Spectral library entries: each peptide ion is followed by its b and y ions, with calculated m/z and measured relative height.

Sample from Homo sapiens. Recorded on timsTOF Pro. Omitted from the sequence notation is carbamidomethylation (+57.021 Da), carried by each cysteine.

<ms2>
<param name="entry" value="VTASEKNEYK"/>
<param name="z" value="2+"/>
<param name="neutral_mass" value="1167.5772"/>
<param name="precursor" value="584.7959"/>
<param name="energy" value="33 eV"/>
<moz>310.18 553.26 681.36 810.40 897.43 968.47</moz>
<y>87 75 100 46 34 90</y>
<annotation>"y2" "y4" "y5" "y6" "y7" "y8"</annotation>
</ms2>

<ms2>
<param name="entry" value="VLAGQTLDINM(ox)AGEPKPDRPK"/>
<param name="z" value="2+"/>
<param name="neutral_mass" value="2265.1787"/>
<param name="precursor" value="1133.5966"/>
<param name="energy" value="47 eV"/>
<moz>400.27 469.28 515.29 612.35 798.44 837.49 911.52 966.54 1025.56 1094.60 1241.63 1429.70 1468.76</moz>
<y>100 40 92 61 96 36 62 29 75 14 53 40 29</y>
<annotation>"y3" "b5" "y4" "y5" "b8" "y7" "b9" "y8" "b10" "y10" "y11" "b14" "y13"</annotation>
</ms2>

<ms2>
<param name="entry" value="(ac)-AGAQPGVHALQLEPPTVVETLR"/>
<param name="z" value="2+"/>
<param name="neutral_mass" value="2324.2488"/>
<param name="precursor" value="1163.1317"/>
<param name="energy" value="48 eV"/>
<moz>242.11 288.20 370.17 389.25 467.22 518.29 617.36 623.31 716.43 760.37 831.41 944.49 1011.58 1072.55 1140.63 1185.64 1253.71 1314.68</moz>
<y>100 99 12 74 47 64 49 72 14 78 41 58 43 55 15 66 28 31</y>
<annotation>"b3" "y2" "b4" "y3" "b5" "y4" "y5" "b7" "y6" "b8" "b9" "b10" "y9" "b11" "y10" "b12" "y11" "b13"</annotation>
</ms2>

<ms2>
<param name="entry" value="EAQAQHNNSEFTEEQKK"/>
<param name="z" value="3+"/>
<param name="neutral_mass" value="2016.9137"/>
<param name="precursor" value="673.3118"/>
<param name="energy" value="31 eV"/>
<moz>275.21 329.15 381.70 403.27 455.24 528.24 532.31 620.30 661.35 665.30 745.85 762.40 809.88 845.40 893.39 909.42 909.47 944.94 1038.51 1109.46 1256.53</moz>
<y>48 64 47 96 91 44 44 53 10 49 62 67 100 50 33 45 96 59 29 40 42</y>
<annotation>"y2" "b3" "y6++" "y3" "y7++" "b5" "y4" "y10++" "y5" "b6" "y12++" "y6" "y13++" "y14++" "b8" "y15++" "y7" "y16++" "y8" "b10" "b11"</annotation>
</ms2>